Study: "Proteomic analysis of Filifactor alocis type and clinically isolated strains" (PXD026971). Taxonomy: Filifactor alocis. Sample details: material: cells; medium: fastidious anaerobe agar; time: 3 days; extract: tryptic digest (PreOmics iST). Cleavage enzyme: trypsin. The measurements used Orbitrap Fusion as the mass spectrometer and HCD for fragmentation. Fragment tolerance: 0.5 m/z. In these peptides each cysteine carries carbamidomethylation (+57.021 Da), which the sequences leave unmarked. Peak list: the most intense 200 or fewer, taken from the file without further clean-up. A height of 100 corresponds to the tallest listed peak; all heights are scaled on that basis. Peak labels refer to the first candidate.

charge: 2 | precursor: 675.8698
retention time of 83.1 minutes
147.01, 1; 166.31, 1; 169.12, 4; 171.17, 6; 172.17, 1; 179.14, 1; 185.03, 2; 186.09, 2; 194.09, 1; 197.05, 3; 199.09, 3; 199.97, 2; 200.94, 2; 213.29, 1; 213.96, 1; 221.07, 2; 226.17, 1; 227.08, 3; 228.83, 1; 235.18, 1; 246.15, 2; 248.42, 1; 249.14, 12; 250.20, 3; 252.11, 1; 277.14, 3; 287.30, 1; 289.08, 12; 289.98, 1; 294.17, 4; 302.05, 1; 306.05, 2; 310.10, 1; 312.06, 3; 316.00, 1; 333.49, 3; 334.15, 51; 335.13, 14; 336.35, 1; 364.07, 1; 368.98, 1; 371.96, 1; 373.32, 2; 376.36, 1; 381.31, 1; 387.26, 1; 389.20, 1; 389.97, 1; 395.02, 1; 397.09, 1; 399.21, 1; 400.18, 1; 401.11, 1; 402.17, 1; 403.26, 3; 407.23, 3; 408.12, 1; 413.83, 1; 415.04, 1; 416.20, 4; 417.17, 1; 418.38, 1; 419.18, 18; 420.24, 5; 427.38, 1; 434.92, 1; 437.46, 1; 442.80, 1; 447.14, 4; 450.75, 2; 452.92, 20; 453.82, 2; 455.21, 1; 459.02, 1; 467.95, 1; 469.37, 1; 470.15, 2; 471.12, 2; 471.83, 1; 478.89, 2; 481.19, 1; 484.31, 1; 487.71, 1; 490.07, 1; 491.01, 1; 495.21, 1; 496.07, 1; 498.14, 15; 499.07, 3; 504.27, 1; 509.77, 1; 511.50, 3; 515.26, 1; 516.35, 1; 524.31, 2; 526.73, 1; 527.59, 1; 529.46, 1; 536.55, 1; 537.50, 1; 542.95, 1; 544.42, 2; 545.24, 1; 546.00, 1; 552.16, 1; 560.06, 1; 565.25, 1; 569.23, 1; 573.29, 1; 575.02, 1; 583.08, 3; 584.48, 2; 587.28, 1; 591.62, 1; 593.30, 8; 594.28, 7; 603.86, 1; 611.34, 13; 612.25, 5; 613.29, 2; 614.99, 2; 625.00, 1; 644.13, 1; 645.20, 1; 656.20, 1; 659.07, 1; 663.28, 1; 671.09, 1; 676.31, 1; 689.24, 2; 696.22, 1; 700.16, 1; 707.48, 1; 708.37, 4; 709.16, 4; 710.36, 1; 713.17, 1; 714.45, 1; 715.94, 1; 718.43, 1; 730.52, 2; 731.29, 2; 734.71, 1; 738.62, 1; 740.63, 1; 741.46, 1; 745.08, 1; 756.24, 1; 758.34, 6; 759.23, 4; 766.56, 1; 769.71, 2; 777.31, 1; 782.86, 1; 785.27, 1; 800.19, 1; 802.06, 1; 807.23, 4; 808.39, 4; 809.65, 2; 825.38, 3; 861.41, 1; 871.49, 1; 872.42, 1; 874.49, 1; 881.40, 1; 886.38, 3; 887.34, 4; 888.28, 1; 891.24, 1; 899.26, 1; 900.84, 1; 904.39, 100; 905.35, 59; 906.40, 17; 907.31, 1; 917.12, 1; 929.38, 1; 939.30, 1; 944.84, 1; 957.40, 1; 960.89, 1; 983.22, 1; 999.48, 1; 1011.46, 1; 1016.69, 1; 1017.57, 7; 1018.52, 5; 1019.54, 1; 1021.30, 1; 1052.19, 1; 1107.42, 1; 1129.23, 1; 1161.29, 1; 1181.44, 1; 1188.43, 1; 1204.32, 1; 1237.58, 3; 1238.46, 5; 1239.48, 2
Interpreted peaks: 294.17: y2 +FK | 407.23: y3 +I | 593.30: y5 +GE | 708.37: y6 +D | 904.39: y8 +PV | 452.92: y8^2 | 1017.57: y9 +I | 1237.58: y11 +GY | 171.17: b2 +IG | 334.15: b3 +Y | 447.14: b4 +I | 758.34: b7 +PVD | 277.14: y2-NH3 | 886.38: y8-H2O | 887.34: y8-NH3 | 419.18: a4 | 408.12: y3 iso1 | 759.23: b7 iso1 | 888.28: y8-NH3 iso1 | 905.35: y8 iso1 | 1018.52: y9 iso1
Top candidate: IGYIPVDGEIFK
ID confidence: 99%
Modifications: none
Precursor mass error: +1.4 ppm
Share of listed intensity explained: 49%
Cleavages seen: 8 of 11
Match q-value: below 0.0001
Source protein: LPXTG-motif cell wall anchor domain protein (HMPREF0389_01750, E8RK80)
Protein positions: 287-298
Species: Filifactor alocis
Measured neutral mass: 1349.725 Da
Order not fixed by the main ion series: P5-V6, G8-E9, F11-K12